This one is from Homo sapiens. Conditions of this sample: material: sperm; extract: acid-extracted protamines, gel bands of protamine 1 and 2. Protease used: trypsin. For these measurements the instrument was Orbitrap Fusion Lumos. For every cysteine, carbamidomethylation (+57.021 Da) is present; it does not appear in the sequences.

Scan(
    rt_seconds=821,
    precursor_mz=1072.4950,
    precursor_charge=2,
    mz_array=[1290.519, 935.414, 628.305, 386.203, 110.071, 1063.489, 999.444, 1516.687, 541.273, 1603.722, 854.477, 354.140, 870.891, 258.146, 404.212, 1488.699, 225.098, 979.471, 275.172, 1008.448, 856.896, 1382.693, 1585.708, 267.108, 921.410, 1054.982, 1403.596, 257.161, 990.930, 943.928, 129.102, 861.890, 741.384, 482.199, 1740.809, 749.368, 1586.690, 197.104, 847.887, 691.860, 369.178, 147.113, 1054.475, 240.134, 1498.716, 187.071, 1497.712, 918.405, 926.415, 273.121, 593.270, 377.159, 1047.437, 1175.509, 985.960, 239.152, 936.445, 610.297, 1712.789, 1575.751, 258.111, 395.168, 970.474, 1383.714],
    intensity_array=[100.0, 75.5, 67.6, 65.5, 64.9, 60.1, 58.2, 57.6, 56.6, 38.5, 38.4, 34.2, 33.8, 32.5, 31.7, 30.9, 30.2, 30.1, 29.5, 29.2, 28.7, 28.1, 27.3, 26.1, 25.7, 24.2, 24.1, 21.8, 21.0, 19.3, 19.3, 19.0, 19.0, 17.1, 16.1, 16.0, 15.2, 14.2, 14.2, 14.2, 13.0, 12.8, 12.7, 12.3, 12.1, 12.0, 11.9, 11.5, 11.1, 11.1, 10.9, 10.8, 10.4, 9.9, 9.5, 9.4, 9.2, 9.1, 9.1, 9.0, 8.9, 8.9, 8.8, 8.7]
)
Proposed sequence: GESGQSTN[Deamidated]REQDLLSHEQK, probability 98%
Mods: deamidation on N8 | Formula: C85H138N28O37 | Theoretical neutral mass: 2142.9778 Da | Share of listed intensity explained: 86% | Backbone bonds with an ion: 13 of 18 | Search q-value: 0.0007 | From protein: Semenogelin-1 (SEMG1, P04279) | Residues: 405-423 | Taxon: Homo sapiens | Observed mass: 2142.975 Da | Order taken from the database: G1-E2, S3-T7
Peak identities: immonium H = 110.071 | y1-H2O = 129.102 | y1 = 147.113 | b2 = 187.071 | int. SH-CO = 197.104 | int. SH = 225.098 | y2-H2O = 257.161 | int. EQ = 258.111 | y2-NH3 = 258.146 | int. HE = 267.108 | int. SGQ = 273.121 | y2 = 275.172 | int. SHE = 354.140 | int. HEQ-H2O = 377.159 | y3-H2O = 386.203 | int. HEQ = 395.168 | y3 = 404.212 | int. SHEQ = 482.199 | y4 = 541.273 | y5-H2O = 610.297 | y5 = 628.305 | y11++ = 691.860 | y6 = 741.384 | y12++ = 749.368 | y7 = 854.477 | b16-H2O++ = 861.890 | b16++ = 870.891 | b9 = 918.405 | b17-H2O++ = 926.415 | b17++ = 935.414 | y17-H2O++ = 970.474 | y17++ = 979.471 | b18-NH3++ = 990.930 | b18++ = 999.444 | b10 = 1047.437 | p-H2O++ = 1063.489 | b11 = 1175.509 | b12 = 1290.519 | y11 = 1382.693 | b13 = 1403.596 | a14 = 1488.699 | y12 = 1497.712 | y12 13C = 1498.716 | b14 = 1516.687 | b15-H2O = 1585.708 | b15-NH3 = 1586.690 | b15 = 1603.722 | a16 = 1712.789 | b16 = 1740.809